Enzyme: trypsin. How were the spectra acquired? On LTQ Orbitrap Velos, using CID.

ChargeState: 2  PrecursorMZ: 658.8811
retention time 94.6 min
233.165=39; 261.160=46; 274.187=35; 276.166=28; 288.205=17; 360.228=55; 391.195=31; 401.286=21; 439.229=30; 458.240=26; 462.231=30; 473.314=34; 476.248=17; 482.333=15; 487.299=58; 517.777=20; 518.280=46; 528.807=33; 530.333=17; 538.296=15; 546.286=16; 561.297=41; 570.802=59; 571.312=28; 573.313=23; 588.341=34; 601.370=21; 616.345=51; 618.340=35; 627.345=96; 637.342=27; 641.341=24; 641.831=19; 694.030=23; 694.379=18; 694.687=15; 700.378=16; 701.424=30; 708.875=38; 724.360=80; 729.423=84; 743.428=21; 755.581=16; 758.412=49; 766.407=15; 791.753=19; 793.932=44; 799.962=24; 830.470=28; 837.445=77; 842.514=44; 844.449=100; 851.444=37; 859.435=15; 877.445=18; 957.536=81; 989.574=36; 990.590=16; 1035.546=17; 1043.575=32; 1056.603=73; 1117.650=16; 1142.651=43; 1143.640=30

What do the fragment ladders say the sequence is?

Precursor m/z 658.8811, charge 2+, neutral mass 1315.748 Da.

Series: y; read from: C-terminus; start: water plus a proton (19.018):
y2 274.187: +255.169 = a gap that fits R + V (order open)
y4 487.299: +213.112 = a gap that fits G + R, or N + V (order open)
y5 616.345: +129.046 = E
y6 729.423: +113.078 = L/I
y7 844.449: +115.026 = D
y8 957.536: +113.087 = L/I
y9 1056.603: +99.067 = V
Subtract the last y ion from the whole peptide (MH+): 260.15 = a gap that fits F + L/I (order open)

For the b series, read from the N-terminus and start from a proton (1.007):
b2 261.160: +260.153 = a gap that fits F + L/I (order open)
b3 360.228: +99.068 = V
b4 473.314: +113.086 = L/I
b5 588.341: +115.027 = D
b6 701.424: +113.083 = L/I
b7 830.470: +129.046 = E
b9 1043.575: +213.105 = a gap that fits G + R, or N + V (order open)
b10 1142.651: +99.076 = V
Whole peptide (MH+, less water) minus the last b ion: 156.09 = R

These singly charged ions give only part of the sequence: <260.153>VLDLE<213.105>VR. L is written for L/I.

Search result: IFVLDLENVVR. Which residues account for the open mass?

260.153: IF, 260.152 by calculation
213.105: NV, 213.111 by calculation
Peptide mass: 1315.750 Da (calculated).

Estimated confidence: firm
Labelled peaks:
| m/z | ion |
|---|---|
| 233.17 | a2 |
| 261.16 | b2 |
| 274.19 | y2 |
| 360.23 | b3 |
| 473.31 | b4 |
| 487.30 | y4 |
| 528.81 | y9++ |
| 588.34 | b5 |
| 616.35 | y5 |
| 701.42 | b6 |
| 729.42 | y6 |
| 830.47 | b7 |
| 844.45 | y7 |
| 957.54 | y8 |
| 1043.58 | b9 |
| 1056.60 | y9 |
| 1142.65 | b10 |